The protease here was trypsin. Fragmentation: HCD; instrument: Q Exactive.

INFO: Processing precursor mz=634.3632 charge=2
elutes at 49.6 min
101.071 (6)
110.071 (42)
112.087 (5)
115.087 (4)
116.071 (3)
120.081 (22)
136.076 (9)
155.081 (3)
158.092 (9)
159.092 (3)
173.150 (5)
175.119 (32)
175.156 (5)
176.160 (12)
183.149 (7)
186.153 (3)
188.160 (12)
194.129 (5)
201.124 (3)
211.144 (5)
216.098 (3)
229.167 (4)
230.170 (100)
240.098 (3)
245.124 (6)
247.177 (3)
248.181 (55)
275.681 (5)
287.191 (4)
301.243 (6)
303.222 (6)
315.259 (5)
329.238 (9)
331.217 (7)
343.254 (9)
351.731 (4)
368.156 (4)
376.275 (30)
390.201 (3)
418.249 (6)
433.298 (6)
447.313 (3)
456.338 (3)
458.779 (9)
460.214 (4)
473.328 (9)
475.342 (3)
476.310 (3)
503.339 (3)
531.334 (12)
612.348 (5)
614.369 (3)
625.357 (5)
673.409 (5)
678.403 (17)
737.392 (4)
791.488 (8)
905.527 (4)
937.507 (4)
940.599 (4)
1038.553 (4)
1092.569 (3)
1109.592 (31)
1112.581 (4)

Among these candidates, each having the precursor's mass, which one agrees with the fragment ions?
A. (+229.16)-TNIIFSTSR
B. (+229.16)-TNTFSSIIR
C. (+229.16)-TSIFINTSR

The answer is C. How many b and y ions match? 4 for A, 3 for B and 9 for C.

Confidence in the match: confident
Labelled peaks:
- 230.170: cleaved tag
- 175.119: y1
- 120.081: imm. F
- 678.403: b4
- 531.334: b3
- 158.092: y1-NH3
- 791.488: b5
- 331.217: b1
- 418.249: b2
- 303.222: a1
- 245.124: y2-NH3
- 112.087: imm. R-NH3
- 625.357: precursor-H2O^2
- 737.392: y6
- 905.527: b6
- 937.507: y8
- 460.214: y4-NH3
- 503.339: a3